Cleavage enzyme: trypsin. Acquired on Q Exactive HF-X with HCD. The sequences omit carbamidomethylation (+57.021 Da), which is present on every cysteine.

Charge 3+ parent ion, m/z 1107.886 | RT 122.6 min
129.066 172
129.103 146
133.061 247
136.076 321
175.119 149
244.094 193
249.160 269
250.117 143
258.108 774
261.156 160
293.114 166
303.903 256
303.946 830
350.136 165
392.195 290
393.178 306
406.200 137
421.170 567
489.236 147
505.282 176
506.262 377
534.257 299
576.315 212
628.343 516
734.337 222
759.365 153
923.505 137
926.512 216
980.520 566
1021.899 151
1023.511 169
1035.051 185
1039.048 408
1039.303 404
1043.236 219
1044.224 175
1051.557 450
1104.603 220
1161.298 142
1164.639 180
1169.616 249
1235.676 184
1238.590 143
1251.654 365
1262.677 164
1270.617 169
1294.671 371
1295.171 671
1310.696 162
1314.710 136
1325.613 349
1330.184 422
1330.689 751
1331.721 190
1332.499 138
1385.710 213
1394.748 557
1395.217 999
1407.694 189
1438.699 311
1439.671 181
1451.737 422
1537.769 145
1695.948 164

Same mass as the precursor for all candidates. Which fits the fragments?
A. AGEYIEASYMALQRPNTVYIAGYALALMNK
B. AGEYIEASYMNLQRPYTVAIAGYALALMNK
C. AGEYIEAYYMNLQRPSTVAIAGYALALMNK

Option B: AGEYIEASYMNLQRPYTVAIAGYALALMNK.

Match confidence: fairly confident, 90%
Interpreted peaks: 261.16 -> y2 | 392.20 -> y3 | 505.28 -> y4 | 576.32 -> y5 | 923.51 -> y8 | 980.52 -> y9 | 1051.56 -> y10 | 1164.64 -> y11 | 1235.68 -> y12 | 926.51 -> y17++ | 1169.62 -> y21++ | 1294.67 -> y23++ | 1330.18 -> y24++ | 129.07 -> b2 | 258.11 -> b3 | 421.17 -> b4 | 534.26 -> b5 | 734.34 -> b7 | 129.10 -> y1-H2O | 1385.71 -> y25-H2O++ | 393.18 -> a4 | 506.26 -> a5 | 350.14 -> int GEY | 406.20 -> int EYI | 136.08 -> Y immonium | 1295.17 -> y23++ isotope | 1330.69 -> y24++ isotope